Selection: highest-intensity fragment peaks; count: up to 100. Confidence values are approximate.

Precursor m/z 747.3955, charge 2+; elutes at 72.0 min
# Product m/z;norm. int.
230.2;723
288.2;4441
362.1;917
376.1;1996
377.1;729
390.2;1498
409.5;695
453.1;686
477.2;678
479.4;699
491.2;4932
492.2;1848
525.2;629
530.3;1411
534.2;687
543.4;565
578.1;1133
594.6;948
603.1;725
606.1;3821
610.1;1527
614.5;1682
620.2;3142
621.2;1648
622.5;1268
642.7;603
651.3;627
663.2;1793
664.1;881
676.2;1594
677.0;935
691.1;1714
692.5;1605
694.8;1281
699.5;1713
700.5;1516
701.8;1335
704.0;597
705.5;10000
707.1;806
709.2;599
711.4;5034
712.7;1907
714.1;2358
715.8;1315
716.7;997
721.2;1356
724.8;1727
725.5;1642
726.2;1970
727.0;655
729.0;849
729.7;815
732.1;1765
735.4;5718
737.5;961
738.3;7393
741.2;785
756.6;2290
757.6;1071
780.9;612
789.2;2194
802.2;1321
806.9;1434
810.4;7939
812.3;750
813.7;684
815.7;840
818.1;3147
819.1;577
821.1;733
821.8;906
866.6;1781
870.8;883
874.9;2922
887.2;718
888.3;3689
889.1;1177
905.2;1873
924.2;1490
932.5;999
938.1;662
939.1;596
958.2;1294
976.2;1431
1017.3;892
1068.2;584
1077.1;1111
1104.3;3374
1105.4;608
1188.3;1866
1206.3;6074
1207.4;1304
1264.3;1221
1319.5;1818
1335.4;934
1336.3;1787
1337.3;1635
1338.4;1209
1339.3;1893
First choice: (+229.16)-C(+57.02)SEVLSATELR [99%]
Modified residues: a TMT 6/10/11-plex tag on the N-terminus and carbamidomethylation on C1
Precursor error: +0.4 ppm
Protein match: Kazrin (Kazn, Q69ZS8)
Residues: 116-126
Taxon: Mus musculus
Neutral mass: 1492.776 Da
Stretches of unproven order: T8-E9
Labelled peaks: 738.3 is parent-H2O^2+, 1206.3 is b(9), 288.2 is y(2), 606.1 is b(3), 888.3 is y(8), 1104.3 is y(10), 818.1 is b(5), 789.2 is y(7), 905.2 is b(6), 1188.3 is b(9)-H2O, 1319.5 is b(10), 676.2 is y(6), 976.2 is b(7), 1207.4 is b(9) isotope, 958.2 is b(7)-H2O, 889.1 is y(8) isotope, 578.1 is a(3), 362.1 is a(1), 1017.3 is y(9), 887.2 is b(6)-H2O, 477.2 is b(2), 1105.4 is y(10) isotope, 819.1 is b(5) isotope

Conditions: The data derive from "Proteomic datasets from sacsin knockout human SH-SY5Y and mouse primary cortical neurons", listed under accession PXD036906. Material from Mus musculus was analysed. The study asks how loss of sacsin, the protein mutated in the inherited cerebellar ataxia ARSACS, causes cellular deficits. Sacsin knockout and wild type human SH-SY5Y cells and mouse primary cortical neurons were profiled by proteome, phosphoproteome, kinome and surfaceome analyses. The single run here is a TMT-multiplexed primary neuron proteome search result that combines both genotypes. enzyme=trypsin. Fragmentation type: CID. The fragment scans are low resolution (about ±0.5 m/z).